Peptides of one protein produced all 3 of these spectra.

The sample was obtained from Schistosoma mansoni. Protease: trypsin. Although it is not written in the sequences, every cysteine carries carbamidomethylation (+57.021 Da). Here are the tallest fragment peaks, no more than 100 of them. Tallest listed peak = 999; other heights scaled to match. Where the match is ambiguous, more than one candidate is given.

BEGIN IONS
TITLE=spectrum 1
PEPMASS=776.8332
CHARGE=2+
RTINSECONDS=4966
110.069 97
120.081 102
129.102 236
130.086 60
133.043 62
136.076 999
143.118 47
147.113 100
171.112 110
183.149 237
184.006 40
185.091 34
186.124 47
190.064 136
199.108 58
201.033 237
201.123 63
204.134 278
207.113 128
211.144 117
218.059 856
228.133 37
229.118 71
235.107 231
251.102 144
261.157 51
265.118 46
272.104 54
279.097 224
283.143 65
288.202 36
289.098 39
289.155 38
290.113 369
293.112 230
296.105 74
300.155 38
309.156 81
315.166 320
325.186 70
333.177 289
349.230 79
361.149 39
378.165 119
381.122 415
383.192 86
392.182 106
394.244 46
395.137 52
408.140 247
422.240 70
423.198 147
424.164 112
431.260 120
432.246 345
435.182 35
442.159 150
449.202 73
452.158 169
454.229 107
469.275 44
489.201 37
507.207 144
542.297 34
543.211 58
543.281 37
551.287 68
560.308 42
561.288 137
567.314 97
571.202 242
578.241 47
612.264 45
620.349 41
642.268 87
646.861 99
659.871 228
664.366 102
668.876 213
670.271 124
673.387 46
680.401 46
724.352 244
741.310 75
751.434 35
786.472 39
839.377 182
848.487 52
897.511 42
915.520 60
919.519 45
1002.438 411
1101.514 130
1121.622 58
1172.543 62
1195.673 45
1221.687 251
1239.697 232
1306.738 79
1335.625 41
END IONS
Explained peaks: 147.113: y1+ +K, 204.134: y2+ +G, 333.177: y3+ +E, 432.246: y4+ +V, 561.288: y5+ +E, 724.352: y6+ +Y, 839.377: y7+ +D, 1002.438: y8+ +Y, 1101.514: y9+ +V, 1172.543: y10+ +A, 218.059: b2+ +GC, 381.122: b3+ +Y, 452.158: b4+ +A, 129.102: y1-H2O+, 130.086: y1-NH3+, 186.124: y2-H2O+, 315.166: y3-H2O+, 543.281: y5-H2O+, 190.064: a2+, 424.164: a4+, 378.165: int. VYD, 392.182: int. YEV, 395.137: int. CYA, 408.140: int. DYE, 442.159: int. YDY, 449.202: int. AVYD, 507.207: int. DYEV, 571.202: int. YDYE, 133.043: C(cam) immonium, 136.076: Y immonium
Rank 1: GCYAVYDYEVEGK [very strong]

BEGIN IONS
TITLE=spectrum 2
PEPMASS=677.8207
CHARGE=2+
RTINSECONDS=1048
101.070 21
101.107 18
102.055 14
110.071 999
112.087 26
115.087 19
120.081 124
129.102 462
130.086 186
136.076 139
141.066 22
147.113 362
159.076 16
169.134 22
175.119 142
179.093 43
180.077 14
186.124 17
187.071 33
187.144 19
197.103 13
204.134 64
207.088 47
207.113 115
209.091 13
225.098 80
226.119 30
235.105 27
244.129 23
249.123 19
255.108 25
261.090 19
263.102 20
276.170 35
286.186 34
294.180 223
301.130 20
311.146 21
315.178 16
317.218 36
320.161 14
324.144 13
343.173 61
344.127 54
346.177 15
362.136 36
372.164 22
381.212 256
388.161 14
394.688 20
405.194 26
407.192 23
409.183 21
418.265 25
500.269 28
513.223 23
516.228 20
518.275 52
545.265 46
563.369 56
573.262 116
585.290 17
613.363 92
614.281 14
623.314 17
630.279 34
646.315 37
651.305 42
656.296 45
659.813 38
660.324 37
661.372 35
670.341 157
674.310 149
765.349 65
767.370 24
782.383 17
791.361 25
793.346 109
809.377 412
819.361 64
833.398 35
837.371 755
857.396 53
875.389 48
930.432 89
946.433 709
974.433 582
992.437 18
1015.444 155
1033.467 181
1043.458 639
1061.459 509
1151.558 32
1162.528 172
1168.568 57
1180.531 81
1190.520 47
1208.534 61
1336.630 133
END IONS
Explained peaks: 147.113: y1+ +K, 294.180: y2+ +F, 381.212: y3+ +S, 518.275: y4+ +H, 782.383: y6+ +TY, 1168.568: y9+ +RTE, 187.071: b2+ +AD, 343.173: b3+ +R, 573.262: b5+ +TE, 674.310: b6+ +T, 837.371: b7+ +Y, 974.433: b8+ +H, 1061.459: b9+ +S, 1208.534: b10+ +F, 129.102: y1-H2O+, 130.086: y1-NH3+, 276.170: y2-H2O+, 765.349: y6-NH3+, 1151.558: y9-NH3+, 656.296: b6-H2O+, 819.361: b7-H2O+, 1043.458: b9-H2O+, 1190.520: b10-H2O+, 159.076: a2+, 315.178: a3+, 545.265: a5+, 646.315: a6+, 809.377: a7+, 946.433: a8+, 1033.467: a9+, 1180.531: a10+, 197.103: int. HS-CO, 207.088: int. HS-H2O, 207.113: int. SF-CO, 225.098: int. HS, 235.105: int. SF, 301.130: int. YH, 372.164: int. HSF, 388.161: int. YHS, 101.107: K immonium, 102.055: E immonium, 110.071: H immonium, 112.087: R-NH3 immonium, 120.081: F immonium, 136.076: Y immonium
Rank 1: ADRTETYHSFK [very strong]

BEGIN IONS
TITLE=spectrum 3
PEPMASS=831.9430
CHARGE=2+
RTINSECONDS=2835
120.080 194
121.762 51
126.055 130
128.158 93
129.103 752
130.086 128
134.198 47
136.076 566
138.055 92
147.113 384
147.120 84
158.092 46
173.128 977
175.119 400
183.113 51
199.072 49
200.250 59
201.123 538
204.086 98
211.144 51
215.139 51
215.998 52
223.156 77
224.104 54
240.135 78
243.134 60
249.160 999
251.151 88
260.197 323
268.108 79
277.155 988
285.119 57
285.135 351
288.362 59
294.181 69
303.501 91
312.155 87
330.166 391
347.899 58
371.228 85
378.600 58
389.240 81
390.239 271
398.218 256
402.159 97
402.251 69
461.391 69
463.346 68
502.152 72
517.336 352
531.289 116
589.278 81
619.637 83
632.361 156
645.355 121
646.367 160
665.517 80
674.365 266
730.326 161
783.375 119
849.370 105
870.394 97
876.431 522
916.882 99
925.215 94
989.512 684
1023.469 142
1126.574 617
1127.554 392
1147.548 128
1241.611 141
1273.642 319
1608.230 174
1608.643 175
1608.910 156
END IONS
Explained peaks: 147.113: y1+ +K, 260.197: y2+ +I, 389.240: y3+ +E, 517.336: y4+ +K, 632.361: y5+ +D, 876.431: y7+ +ED, 989.512: y8+ +I, 1126.574: y9+ +H, 1273.642: y10+ +F, 277.155: b2+ +YI, 390.239: b3+ +I, 674.365: b5+ +FH, 129.103: y1-H2O+, 130.086: y1-NH3+, 371.228: y3-H2O+, 249.160: a2+, 646.367: a5+, 215.139: int. IE-CO, 223.156: int. HI-CO, 243.134: int. IE, 251.151: int. HI, 285.135: int. FH, 398.218: int. IFH, 120.080: F immonium, 136.076: Y immonium
Rank 1: YIIFHIEDDKEIK [very strong]

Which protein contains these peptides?
Cofilin, actophorin, putative (G4LX89).

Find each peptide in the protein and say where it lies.
YIIFHIEDDKEIK (26-38), ADRTETYHSFK (43-53), GCYAVYDYEVEGK (65-77).

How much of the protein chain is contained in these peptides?
The protein has 135 residues and they cover 37 of them (27%).